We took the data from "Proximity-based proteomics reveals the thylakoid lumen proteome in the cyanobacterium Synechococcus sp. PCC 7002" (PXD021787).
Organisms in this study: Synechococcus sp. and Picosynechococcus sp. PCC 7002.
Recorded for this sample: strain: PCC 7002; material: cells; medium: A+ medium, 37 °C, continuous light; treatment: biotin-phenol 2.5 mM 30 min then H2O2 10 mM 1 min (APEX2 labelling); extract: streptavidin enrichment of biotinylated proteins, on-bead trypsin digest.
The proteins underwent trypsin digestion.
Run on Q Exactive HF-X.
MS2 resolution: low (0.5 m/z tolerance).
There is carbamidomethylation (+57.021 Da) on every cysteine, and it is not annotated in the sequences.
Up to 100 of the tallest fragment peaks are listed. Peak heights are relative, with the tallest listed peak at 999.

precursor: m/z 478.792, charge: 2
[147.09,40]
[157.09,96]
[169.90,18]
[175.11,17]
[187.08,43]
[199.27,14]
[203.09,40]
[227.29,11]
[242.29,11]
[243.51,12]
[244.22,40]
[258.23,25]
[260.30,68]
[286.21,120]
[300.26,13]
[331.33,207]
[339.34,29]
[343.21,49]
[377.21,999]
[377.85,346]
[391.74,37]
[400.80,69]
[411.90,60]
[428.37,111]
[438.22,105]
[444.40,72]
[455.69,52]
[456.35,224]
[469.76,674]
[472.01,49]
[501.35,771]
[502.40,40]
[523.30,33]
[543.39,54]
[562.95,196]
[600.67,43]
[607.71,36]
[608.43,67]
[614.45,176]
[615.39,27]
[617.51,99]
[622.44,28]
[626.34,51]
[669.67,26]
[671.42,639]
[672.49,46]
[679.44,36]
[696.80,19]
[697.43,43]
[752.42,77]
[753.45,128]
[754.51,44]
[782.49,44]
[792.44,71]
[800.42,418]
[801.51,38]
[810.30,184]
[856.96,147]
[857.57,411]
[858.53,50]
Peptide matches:
1) VGEGLGLAIK, probability 99%
Modified residues: none
Elemental formula: C43H77N11O13
Backbone bonds with an ion: 9 of 9
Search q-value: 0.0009
Source protein: Asparaginase (L3556_03180, A0ABT6EW11)
Protein positions: 253-262
Identified fragments: y1 147.09 | b2 157.09 | a3 258.23 | y2 260.30 | b3 286.21 | y3 331.33 | b4 343.21 | y8++ 400.80 | a5 428.37 | b5-H2O 438.22 | y4 444.40 | b5 456.35 | parent-H2O++ 469.76 | y5 501.35 | y5 13C 502.40 | b7-H2O 608.43 | y6 614.45 | y6 13C 615.39 | b7 626.34 | y7 671.42 | y7 13C 672.49 | b8-H2O 679.44 | b8 697.43 | b9-H2O 792.44 | y8 800.42 | y8 13C 801.51 | b9 810.30 | y9 857.57 | y9 13C 858.53